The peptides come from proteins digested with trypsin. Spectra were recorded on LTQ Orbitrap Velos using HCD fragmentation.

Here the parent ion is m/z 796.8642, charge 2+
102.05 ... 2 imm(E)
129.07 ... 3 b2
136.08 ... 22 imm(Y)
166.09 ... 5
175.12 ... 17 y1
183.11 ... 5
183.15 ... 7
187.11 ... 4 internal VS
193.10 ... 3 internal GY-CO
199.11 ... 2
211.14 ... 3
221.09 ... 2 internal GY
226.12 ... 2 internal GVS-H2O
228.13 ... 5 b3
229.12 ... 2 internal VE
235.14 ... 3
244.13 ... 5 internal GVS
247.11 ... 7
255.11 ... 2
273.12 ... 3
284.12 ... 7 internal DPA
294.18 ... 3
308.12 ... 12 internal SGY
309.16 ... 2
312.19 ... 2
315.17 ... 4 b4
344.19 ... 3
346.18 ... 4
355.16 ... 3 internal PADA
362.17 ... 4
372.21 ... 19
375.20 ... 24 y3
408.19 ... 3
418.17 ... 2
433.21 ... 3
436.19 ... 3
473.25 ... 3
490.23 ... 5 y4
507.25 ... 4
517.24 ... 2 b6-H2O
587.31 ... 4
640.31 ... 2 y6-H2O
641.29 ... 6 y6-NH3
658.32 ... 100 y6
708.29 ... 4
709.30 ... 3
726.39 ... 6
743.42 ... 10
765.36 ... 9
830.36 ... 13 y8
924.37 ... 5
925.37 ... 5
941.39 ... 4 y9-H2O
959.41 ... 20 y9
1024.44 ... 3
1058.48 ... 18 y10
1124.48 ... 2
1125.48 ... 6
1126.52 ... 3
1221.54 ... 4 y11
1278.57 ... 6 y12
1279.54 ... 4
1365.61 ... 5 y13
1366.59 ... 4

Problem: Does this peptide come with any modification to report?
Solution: No, nothing to report.

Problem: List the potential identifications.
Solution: AGVSGYVEGDPADAER
Confidence: 0.99
Other candidates: n/a